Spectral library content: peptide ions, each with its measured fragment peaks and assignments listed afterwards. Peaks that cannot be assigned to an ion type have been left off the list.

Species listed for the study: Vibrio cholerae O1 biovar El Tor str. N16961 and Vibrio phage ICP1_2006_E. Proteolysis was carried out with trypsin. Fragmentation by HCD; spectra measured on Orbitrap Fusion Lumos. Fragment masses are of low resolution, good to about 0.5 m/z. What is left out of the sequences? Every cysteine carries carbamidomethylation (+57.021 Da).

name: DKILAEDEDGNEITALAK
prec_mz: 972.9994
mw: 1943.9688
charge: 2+
productMz: [226.07, 357.10, 244.11, 339.16, 218.19, 503.18, 470.15, 616.37, 402.18, 329.07, 670.25, 1329.42, 331.13, 147.08, 442.20, 513.24, 541.30, 1200.37, 1404.56, 1031.32]
rel_int: [100, 98, 86, 61, 46, 41, 38, 28, 28, 28, 23, 22, 21, 21, 21, 18, 18, 16, 15, 14]
annotation: ["b2-H2O", "b3", "b2", "b3-H2O", "y2", "y5", "b4", "y6", "y4", "a3", "b6", "b12", "y3", "y1", "a4", "a5", "b5", "b11", "y13", "y10"]
Match confidence: 0.99

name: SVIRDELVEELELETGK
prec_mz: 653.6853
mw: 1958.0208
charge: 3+
productMz: [700.23, 813.30, 305.14, 1170.45, 912.39, 676.24, 1041.46, 547.21, 434.09, 416.12, 701.20, 159.08, 814.29, 672.26, 1047.38, 785.30, 187.08, 204.05, 918.36, 913.39, 571.20, 1042.40, 789.39, 147.00, 457.19, 548.13]
rel_int: [100, 96, 57, 40, 39, 36, 34, 32, 31, 30, 29, 29, 25, 25, 24, 23, 22, 20, 19, 18, 16, 16, 15, 13, 11, 11]
annotation: ["b6", "b7", "y3", "b10", "b8", "y6", "b9", "y5", "y4", "y4-H2O", "b6 iso1", "a2", "b7 iso1", "a6", "y9", "a7", "b2", "y2", "y8", "b8 iso1", "b5", "b9 iso1", "y7", "y1", "b8++", "y5 iso1"]
Match confidence: 0.99